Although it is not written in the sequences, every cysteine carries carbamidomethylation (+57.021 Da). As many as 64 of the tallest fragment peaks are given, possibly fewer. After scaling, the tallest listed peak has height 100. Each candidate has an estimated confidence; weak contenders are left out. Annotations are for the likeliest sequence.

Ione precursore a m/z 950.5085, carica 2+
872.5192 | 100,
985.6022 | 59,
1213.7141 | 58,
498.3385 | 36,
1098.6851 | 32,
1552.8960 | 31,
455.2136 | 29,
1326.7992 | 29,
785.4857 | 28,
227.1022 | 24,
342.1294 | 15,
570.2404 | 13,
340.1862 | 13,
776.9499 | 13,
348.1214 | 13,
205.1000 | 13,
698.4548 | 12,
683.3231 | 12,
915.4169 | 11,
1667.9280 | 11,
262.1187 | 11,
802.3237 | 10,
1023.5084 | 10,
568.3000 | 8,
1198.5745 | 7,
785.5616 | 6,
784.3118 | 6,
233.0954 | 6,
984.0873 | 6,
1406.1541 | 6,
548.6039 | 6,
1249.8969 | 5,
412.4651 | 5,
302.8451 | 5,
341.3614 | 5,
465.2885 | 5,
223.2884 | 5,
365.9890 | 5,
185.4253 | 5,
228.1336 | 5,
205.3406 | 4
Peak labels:
872.5192: y8
985.6022: y9
1213.7141: y11
498.3385: y4
1098.6851: y10
1552.8960: y14
455.2136: internal DPEL
1326.7992: y12
785.4857: y7
227.1022: internal PE
342.1294: internal DPE
340.1862: internal PEL
776.9499: y14^2
348.1214: b3
205.1000: a2
698.4548: y6
915.4169: b8
1667.9280: y15
802.3237: b7
568.3000: internal PELDL
784.3118: b7-H2O
233.0954: b2
What it could be: {"TMDPELDLLSSSLPILR": "confident, 99%"}
Formula: C83H142N20O28S; Monoisotopic mass: 1899.0023 Da; Intensity explained: 82%; Bond coverage: 10 of 16; Species: Chaetomium thermophilum; Precursor neutral mass: 1899.002 Da

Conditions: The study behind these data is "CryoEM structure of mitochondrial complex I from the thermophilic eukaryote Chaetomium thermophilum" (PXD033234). The specimen is from Thermochaetoides thermophila. Experimental condition: material: purified mitochondrial complex I. Protease for the digest: trypsin. These are HCD spectra acquired on Orbitrap Fusion Lumos.